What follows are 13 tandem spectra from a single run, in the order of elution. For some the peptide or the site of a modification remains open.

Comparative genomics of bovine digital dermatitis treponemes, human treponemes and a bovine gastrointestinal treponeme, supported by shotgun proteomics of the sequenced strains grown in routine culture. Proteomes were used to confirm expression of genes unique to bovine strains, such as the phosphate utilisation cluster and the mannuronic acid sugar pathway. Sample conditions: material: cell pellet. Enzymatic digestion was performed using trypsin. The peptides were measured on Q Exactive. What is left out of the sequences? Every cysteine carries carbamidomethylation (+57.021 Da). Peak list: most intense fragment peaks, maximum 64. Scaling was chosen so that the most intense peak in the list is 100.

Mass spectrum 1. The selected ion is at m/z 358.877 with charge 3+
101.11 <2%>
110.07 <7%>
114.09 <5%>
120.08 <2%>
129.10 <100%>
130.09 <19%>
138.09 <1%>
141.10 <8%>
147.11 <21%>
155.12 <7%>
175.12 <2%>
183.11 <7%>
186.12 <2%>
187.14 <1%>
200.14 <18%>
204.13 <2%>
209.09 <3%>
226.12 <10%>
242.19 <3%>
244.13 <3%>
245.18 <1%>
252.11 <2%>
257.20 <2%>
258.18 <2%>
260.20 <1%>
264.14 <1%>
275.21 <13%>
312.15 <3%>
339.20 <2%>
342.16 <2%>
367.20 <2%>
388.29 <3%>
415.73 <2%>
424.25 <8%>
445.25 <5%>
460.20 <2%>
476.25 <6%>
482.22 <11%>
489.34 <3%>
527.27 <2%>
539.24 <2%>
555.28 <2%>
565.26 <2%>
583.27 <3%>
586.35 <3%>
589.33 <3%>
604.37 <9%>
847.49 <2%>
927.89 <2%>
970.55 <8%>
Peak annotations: y1 (147.11), y2 (275.21), y3 (388.29), y4 (489.34), y4^2 (245.18), y5 (604.37), y7 (847.49), y7^2 (424.25), y1-18 (129.10), y1-17 (130.09), y2-18 (257.20), y2-17 (258.18), y5-18 (586.35), y7-17^2 (415.73), a2 (200.14), internal DKDT (460.20), Imm-K (101.11)
Proposed sequence: NIDKDTIKK
Est. probability: 99%

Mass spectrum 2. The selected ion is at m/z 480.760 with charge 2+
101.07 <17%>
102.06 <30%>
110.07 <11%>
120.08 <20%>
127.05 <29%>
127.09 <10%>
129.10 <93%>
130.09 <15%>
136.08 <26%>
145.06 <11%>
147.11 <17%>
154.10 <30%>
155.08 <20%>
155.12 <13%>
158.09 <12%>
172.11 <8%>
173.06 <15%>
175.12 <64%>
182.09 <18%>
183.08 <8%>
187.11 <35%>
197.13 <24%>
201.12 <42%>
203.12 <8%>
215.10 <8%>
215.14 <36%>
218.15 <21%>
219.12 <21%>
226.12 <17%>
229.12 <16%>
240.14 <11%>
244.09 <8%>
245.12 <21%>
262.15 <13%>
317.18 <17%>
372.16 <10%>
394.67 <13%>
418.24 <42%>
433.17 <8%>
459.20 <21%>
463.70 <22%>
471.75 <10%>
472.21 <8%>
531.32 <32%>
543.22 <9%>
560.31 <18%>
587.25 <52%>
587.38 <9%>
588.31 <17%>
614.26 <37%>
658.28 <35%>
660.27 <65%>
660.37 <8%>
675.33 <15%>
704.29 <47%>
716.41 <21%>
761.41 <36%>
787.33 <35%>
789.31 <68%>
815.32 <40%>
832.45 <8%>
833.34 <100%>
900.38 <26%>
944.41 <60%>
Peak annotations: y1 (175.12), y2 (262.15), y4 (418.24), y5 (531.32), y6 (660.37), y7 (761.41), y8 (832.45), y1-17 (158.09), y2-17 (245.12), b2-18 (182.09), b2-17 (183.08), a1 (101.07), a2 (172.11), p-18^2 (471.75), Imm-E (102.06)
Proposed sequence: QATELGVSR
Est. probability: 99%

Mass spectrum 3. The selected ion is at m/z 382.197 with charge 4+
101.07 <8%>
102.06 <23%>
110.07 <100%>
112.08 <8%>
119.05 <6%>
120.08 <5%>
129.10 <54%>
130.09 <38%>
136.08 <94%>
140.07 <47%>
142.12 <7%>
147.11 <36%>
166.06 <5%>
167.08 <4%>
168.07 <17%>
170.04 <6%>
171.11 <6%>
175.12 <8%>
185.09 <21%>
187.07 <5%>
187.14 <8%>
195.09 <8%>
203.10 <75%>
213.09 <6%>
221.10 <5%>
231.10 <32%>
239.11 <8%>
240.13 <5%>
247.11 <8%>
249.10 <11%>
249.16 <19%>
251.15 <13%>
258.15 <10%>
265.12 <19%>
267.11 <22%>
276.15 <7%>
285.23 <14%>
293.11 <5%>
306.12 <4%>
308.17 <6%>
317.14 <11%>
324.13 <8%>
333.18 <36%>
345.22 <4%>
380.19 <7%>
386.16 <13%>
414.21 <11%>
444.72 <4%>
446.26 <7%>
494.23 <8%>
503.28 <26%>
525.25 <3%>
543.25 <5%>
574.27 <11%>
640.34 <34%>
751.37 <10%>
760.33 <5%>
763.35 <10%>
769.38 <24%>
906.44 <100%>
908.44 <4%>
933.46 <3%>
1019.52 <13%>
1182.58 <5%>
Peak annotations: y1 (147.11), y2 (276.15), y3 (333.18), y4 (446.26), y5 (503.28), y6 (640.34), y7 (769.38), y8 (906.44), y9 (1019.52), y10 (1182.58), y1-18 (129.10), y1-17 (130.09), y2-18 (258.15), y7-18 (751.37), y8-18^2 (444.72), a2 (187.14), internal GI (171.11), internal GE (187.07), internal HG (195.09), internal TE-28 (203.10), internal TE-18 (213.09), internal TE (231.10), internal HE-28 (239.11), internal HE-18 (249.10), internal LH (251.15), internal EY-28 (265.12), internal HE (267.11), internal EY (293.11), internal EHG-18 (306.12), internal HGI (308.17), internal EHG (324.13), internal LHE (380.19), internal YLH (414.21), internal EYLH (543.25), Imm-E (102.06), Imm-H (110.07), Imm-Y (136.08)
Proposed sequence: ITEYLHEHGIGEK
Est. probability: 99%

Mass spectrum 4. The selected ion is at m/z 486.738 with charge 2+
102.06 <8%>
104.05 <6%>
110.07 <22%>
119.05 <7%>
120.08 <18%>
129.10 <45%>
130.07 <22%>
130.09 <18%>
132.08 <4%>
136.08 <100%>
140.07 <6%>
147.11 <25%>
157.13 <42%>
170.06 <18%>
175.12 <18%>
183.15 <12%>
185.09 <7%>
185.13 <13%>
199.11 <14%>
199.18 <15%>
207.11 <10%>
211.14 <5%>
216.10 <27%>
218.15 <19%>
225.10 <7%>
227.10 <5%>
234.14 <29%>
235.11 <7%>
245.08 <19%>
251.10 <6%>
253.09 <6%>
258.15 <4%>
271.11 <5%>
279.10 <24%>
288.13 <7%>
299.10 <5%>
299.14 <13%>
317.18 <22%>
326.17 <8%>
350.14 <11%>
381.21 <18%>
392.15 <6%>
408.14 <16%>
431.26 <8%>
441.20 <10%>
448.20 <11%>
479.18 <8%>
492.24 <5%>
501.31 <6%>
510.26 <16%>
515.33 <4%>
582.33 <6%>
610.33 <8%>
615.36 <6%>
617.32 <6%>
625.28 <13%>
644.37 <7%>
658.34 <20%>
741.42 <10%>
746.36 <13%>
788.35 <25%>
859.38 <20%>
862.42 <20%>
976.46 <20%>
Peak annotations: y1 (147.11), y2 (234.14), y3 (381.21), y4 (510.26), y5 (625.28), y6 (788.35), y7 (859.38), b2 (185.13), y1-18 (129.10), y1-17 (130.09), y4-18 (492.24), a2 (157.13), internal AYD (350.14), internal DEF (392.15), internal YDE (408.14), internal AYDE (479.18), Imm-E (102.06), Imm-F (120.08), Imm-Y (136.08)
Proposed sequence: IAYDEFSK
Est. probability: 99%

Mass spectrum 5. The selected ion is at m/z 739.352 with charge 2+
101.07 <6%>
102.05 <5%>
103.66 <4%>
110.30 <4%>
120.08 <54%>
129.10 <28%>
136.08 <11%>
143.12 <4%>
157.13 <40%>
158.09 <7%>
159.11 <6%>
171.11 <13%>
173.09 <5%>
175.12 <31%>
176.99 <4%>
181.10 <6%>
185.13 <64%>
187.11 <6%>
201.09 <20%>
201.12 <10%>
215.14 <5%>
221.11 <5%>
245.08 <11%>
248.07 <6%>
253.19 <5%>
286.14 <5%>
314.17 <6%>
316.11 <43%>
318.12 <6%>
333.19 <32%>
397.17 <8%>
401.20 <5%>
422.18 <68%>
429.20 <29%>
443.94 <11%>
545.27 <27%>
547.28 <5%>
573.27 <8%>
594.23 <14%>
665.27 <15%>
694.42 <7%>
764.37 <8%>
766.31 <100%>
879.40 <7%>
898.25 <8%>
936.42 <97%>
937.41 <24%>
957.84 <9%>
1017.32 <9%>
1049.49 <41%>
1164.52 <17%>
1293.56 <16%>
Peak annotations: y1 (175.12), y3 (422.18), y5 (594.23), y6 (665.27), y7 (766.31), y8 (879.40), y9 (936.42), y10 (1049.49), y11 (1164.52), y12 (1293.56), b2 (185.13), b3 (314.17), b4 (429.20), y1-17 (158.09), y2-17 (318.12), a2 (157.13), a4 (401.20), internal LG-28 (143.12), internal LG (171.11), internal TA (173.09), internal AE (201.09), internal IT (215.14), internal ED (245.08), internal SC (248.07), internal AED (316.11), Imm-E (102.05)
Proposed sequence: IAEDLGITAGDSCR
Est. probability: 99%

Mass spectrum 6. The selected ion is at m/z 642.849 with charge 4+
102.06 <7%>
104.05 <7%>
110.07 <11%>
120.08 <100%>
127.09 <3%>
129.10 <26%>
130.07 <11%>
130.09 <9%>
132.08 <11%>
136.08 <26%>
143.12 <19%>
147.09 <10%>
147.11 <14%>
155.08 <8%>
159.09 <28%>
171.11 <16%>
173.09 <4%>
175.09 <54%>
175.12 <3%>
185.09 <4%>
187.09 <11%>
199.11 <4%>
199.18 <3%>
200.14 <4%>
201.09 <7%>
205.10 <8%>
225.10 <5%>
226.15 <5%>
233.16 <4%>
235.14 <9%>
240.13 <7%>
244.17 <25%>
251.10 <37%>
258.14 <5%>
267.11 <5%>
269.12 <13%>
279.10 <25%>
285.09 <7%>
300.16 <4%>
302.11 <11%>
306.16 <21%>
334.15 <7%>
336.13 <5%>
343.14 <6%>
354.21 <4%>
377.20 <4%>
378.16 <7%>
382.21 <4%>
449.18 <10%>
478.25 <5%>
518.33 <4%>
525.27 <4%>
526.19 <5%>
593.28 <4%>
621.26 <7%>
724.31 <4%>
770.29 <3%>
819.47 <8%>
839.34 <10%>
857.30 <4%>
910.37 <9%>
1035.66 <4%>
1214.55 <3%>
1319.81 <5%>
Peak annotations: y1 (147.11), y3 (377.20), y4 (478.25), y5 (593.28), y6 (724.31), y7 (839.34), y8 (910.37), b2 (199.11), y1-18 (129.10), y1-17 (130.09), y2-18 (258.14), y2-17^2 (130.07), a2 (171.11), Imm-E (102.06), Imm-M (104.05)
Proposed sequence: TPGNIIAIRPLKDGVIADMDTTEK
Est. probability: 90%

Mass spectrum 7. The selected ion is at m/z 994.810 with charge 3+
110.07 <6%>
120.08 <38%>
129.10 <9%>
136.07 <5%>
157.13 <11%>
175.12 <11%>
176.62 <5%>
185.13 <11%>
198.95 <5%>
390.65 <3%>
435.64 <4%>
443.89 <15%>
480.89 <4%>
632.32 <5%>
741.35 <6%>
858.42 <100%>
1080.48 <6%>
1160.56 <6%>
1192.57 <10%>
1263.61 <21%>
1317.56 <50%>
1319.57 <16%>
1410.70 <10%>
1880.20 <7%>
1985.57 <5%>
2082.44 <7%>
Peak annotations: y1 (175.12), y8 (858.42), y12 (1317.56), b2 (185.13), b11 (1192.57), b12 (1263.61), b12^2 (632.32), b13 (1410.70), a2 (157.13), Imm-H (110.07), Imm-F (120.08)
Proposed sequence: AIEDGELHIDVAFIAAPSCDPMGNINGR
Est. probability: 90%

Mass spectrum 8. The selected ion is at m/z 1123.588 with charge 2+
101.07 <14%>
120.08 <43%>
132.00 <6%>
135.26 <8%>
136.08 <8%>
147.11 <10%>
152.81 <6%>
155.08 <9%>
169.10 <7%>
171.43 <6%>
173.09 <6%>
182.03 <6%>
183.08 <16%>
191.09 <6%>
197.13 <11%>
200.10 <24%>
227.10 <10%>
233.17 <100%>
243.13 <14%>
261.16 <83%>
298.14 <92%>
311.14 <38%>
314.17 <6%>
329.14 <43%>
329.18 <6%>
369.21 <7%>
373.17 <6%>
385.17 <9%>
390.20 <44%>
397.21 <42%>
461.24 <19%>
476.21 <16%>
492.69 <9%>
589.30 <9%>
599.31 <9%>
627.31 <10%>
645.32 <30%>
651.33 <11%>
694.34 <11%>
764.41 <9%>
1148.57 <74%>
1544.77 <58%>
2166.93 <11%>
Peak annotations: y1 (147.11), y5 (651.33), y6 (764.41), y10 (1148.57), y14 (1544.77), b2 (261.16), b3 (390.20), b4 (461.24), b5 (589.30), y3-18 (373.17), a2 (233.17), internal PA (169.10), internal VP (197.13), internal AQ (200.10), internal PE (227.10), internal IE (243.13), internal PAE (298.14), internal EAQ-18 (311.14), internal IEA (314.17), internal EAQ (329.14), internal PEAS (385.17), internal PAEV (397.21), internal PEASLF (645.32), Imm-Q (101.07), Imm-F (120.08)
Proposed sequence: FIEAQIPAEVPEASLFIEDK
Est. probability: 90%

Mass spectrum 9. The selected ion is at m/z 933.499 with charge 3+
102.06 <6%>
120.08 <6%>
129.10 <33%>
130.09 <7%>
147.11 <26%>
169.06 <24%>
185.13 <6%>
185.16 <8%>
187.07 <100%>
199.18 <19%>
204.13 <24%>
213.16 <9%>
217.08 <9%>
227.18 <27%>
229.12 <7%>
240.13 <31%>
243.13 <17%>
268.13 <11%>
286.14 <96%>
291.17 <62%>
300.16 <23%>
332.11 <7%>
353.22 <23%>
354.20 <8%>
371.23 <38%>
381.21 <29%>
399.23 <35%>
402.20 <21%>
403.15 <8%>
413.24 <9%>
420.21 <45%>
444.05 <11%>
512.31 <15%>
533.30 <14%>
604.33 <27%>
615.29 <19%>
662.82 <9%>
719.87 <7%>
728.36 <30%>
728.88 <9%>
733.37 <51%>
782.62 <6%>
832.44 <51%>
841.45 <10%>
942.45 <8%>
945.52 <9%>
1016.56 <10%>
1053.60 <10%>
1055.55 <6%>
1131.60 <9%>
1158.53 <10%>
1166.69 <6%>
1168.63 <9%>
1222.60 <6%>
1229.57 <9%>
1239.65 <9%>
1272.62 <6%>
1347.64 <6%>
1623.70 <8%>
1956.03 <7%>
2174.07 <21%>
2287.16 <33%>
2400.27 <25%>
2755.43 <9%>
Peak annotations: y1 (147.11), y2 (204.13), y3 (291.17), y4 (420.21), y5 (533.30), y6 (604.33), y7 (733.37), y8 (832.44), y9 (945.52), y10 (1016.56), y11 (1131.60), y13 (1347.64), y21 (2174.07), y22 (2287.16), y23 (2400.27), b2 (187.07), b3 (286.14), b4 (399.23), b5 (512.31), b10 (1053.60), b12 (1239.65), y1-18 (129.10), y1-17 (130.09), y4-18 (402.20), b2-18 (169.06), b3-18 (268.13), b4-18 (381.21), a1 (102.06), a4 (371.23), internal AL (185.13), internal VI-28 (185.16), internal IL-28 (199.18), internal VI (213.16), internal DT (217.08), internal IL (227.18), internal VE (229.12), internal EL (243.13), internal GEL (300.16), internal DTD (332.11), internal DTDA (403.15), internal ALVE (413.24)
Proposed sequence: EGVILINTGRGELVDTDALVEALESGK
Est. probability: 99%

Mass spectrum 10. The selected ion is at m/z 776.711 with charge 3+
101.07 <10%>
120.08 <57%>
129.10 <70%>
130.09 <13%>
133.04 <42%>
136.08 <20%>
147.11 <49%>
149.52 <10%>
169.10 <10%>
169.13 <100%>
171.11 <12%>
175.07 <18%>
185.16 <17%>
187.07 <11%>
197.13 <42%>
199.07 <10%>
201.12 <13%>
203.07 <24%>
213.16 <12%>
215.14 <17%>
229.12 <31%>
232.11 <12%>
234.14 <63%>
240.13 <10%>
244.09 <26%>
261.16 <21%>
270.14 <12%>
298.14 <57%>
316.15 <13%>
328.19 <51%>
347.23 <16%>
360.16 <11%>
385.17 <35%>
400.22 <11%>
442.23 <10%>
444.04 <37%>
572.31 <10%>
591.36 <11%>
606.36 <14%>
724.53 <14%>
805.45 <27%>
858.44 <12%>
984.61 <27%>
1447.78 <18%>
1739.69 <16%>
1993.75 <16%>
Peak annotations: y1 (147.11), y2 (234.14), y3 (347.23), y5 (591.36), y7 (805.45), b2 (203.07), b3 (316.15), y1-18 (129.10), y1-17 (130.09), b3-18 (298.14), a2 (175.07), internal IVD (328.19), internal DLM (360.16), Imm-C(cam) (133.04)
Proposed sequence: DSLCVGSITNM[+15.9949]DTIVDLMISK
Est. probability: 90%

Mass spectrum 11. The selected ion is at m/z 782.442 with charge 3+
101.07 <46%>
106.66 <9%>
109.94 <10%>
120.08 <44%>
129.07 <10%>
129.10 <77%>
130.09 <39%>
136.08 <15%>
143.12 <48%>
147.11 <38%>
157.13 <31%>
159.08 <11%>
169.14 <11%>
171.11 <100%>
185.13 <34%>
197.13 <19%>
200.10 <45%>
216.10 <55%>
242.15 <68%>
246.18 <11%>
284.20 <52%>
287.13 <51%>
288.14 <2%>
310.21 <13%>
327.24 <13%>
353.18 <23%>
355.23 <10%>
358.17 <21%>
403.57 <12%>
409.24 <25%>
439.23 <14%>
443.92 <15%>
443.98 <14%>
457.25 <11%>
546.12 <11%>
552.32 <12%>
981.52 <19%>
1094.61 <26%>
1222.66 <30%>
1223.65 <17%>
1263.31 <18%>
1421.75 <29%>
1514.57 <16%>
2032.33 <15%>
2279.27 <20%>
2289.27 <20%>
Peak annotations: y1 (147.11), y2 (246.18), y3 (409.24), y8 (981.52), y9 (1094.61), y11 (1222.66), y13 (1421.75), b2 (171.11), b3 (284.20), b4 (355.23), y1-18 (129.10), y1-17 (130.09), b6-18 (552.32), a2 (143.12), a4 (327.24), internal GIA (242.15), internal ASQ (287.13), internal ASQA (358.17), Imm-Q (101.07), Imm-Y (136.08)
Proposed sequence: IGIASQALGLAQGALDETVKYVK
Est. probability: 90%

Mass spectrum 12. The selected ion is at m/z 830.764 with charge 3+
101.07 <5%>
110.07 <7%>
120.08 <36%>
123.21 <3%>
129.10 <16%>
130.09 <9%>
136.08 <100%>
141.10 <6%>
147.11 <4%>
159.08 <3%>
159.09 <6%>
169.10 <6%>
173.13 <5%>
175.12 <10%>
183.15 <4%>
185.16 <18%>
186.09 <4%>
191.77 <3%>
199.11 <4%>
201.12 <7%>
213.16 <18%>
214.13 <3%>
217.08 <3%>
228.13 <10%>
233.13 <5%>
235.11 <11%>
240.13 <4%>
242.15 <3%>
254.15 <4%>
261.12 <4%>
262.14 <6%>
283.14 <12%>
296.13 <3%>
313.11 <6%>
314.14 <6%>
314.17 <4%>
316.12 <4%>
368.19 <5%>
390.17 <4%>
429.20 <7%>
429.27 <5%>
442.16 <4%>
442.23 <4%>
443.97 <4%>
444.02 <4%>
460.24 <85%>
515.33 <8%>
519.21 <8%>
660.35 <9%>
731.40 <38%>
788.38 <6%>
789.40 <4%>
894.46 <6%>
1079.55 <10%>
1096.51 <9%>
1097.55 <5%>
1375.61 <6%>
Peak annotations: y1 (147.11), y2 (262.14), y4 (460.24), y6 (660.35), y7 (731.40), y8 (894.46), y10 (1079.55), y15^2 (789.40), y1-18 (129.10), y1-17 (130.09), y4-18 (442.23), b3-18 (240.13), internal AS (159.08), internal SI-28 (173.13), internal LV-28 (185.16), internal NA (186.09), internal PT (199.11), internal SI (201.12), internal LV (213.16), internal TD (217.08), internal VQ (228.13), internal YA (235.11), internal QL (242.15), internal PTD-18 (296.13), internal PTD (314.14), internal AEL (314.17), internal DAE (316.12), internal IDAE (429.20), Imm-Q (101.07), Imm-Y (136.08)
Proposed sequence: GSIDAELVQLNASIANYASLPTDK
Est. probability: 90%

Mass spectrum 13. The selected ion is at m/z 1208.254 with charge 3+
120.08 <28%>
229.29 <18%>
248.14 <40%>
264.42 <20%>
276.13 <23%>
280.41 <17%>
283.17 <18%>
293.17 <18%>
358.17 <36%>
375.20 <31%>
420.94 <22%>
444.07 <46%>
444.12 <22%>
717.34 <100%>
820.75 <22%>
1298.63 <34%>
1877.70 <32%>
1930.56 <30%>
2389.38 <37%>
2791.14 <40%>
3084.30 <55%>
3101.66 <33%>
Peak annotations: y7 (717.34), b2 (276.13), b3 (375.20), b3-17 (358.17), a2 (248.14), Imm-F (120.08)
Proposed sequence: QFVLGDFSTNTWLVPFAEHEM[+15.9949]LVIDPADSAEK
Est. probability: 60%
Lower-ranked matches: anything else (prob. 40%)